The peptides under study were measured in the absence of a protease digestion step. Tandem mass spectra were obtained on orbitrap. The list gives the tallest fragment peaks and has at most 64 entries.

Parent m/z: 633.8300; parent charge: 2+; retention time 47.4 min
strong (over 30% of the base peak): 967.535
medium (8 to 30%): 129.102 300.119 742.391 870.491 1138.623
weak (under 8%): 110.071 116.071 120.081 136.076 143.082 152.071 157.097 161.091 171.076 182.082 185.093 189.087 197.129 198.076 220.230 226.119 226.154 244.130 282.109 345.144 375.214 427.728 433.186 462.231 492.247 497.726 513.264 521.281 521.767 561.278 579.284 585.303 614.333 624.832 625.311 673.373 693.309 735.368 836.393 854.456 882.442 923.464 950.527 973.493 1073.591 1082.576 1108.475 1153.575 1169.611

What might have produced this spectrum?
PSDPKQYRYI
Confidence: near certain, 99%

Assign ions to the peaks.
136.076 = immonium Y, 157.097 = a2, 185.093 = b2, 226.154 = int(PK), 282.109 = b3-H2O, 300.119 = b3, 585.303 = y9(2+), 614.333 = y4, 624.832 = parent-H2O(2+), 625.311 = parent-NH3(2+), 742.391 = y5, 870.491 = y6, 950.527 = y7-NH3, 967.535 = y7, 1082.576 = y8, 1169.611 = y9

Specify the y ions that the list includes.
y4, y5, y6, y7, y8 and y9.